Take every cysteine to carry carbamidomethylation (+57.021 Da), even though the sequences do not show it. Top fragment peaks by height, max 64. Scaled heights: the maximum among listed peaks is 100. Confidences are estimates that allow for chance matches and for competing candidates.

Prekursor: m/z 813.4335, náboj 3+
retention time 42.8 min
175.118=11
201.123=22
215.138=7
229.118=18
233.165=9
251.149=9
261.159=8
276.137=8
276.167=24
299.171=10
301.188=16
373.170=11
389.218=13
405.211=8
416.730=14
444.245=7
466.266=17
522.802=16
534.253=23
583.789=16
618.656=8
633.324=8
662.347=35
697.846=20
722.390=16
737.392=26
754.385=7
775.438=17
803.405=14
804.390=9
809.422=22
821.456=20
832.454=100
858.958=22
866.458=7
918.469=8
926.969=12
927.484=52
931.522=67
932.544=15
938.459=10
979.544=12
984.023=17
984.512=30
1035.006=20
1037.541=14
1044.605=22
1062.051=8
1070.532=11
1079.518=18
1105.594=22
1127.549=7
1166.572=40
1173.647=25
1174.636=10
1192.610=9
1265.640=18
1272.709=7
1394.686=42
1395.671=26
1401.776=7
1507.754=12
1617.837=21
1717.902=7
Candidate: VESGVLHVSEEVEIVGIKEETR
Posterior probability: 99%
PTMs: none | Chemical formula: C105H176N28O38 | Theoretical neutral mass: 2437.2700 Da | Share of listed intensity explained: 73% | Cleavages seen: 18 of 21 | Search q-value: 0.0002 | From protein: Elongation factor Tu (tuf, B0MHF0) | Position in protein: 234-255 | Organism: Anaerostipes caccae | Neutral mass: 2437.279 Da | Stretches of unproven order: V1-E2, S3-G4, S9-E10
Marked peaks: 175.118 is y1 +R, 276.167 is y2 +T, 405.211 is y3 +E, 534.253 is y4 +E, 662.347 is y5 +K, 775.438 is y6 +I, 832.454 is y7 +G, 416.730 is y7²⁺, 931.522 is y8 +V, 466.266 is y8²⁺, 1044.605 is y9 +I, 522.802 is y9²⁺, 1173.647 is y10 +E, 1272.709 is y11 +V, 1401.776 is y12 +E, 1617.837 is y14 +SE, 809.422 is y14²⁺, 858.958 is y15²⁺ +V, 927.484 is y16²⁺ +H, 984.023 is y17²⁺ +L, 1105.594 is y20²⁺ +SGV, 737.392 is y20³⁺, 229.118 is b2 +VE, 373.170 is b4 +SG, 722.390 is b7 +VLH, 821.456 is b8 +V, 1037.541 is b10 +SE, 1166.572 is b11 +E, 583.789 is b11²⁺, 1265.640 is b12 +V, 633.324 is b12²⁺, 1394.686 is b13 +E, 697.846 is b13²⁺, 1507.754 is b14 +I, 754.385 is b14²⁺, 918.469 is y16-H2O²⁺, 201.123 is a2, 251.149 is LH internal

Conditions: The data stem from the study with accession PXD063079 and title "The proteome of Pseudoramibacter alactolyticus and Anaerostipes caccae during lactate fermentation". Organisms in this study: Anaerostipes caccae and Pseudoramibacter alactolyticus. Digest: trypsin. MS instrument: Q Exactive | fragmentation: HCD.